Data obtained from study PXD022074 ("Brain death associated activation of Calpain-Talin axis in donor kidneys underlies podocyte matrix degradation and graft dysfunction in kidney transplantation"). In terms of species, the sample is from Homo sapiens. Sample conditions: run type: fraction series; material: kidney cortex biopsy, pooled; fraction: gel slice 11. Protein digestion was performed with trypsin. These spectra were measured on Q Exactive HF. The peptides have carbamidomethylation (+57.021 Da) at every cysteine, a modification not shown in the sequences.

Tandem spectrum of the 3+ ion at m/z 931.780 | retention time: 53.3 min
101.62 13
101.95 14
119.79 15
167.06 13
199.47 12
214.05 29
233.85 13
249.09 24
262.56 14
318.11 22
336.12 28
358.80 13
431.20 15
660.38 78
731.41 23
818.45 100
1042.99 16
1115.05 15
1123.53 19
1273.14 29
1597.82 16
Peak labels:
- 249.09: b2
- 318.11: b3-H2O
- 336.12: b3
- 431.20: b4-H2O
- 660.38: y5
- 731.41: y6
- 818.45: y7
- 1123.53: y20^2
- 1273.14: y23^2
Putative IDs:
1. TM[+15.9949]SIVSYNHLGNNDGENLSAPLQFR [0.90]
Mods: oxidation on M2; Elemental formula: C119H185N35O41S; Theoretical neutral mass: 2792.3188 Da; Backbone bonds with an ion: 6 of 24; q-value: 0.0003; Precursor neutral mass: 2792.318 Da; Order not fixed by the main ion series: T1-M2, I4-V5, S6-L18, P21-R25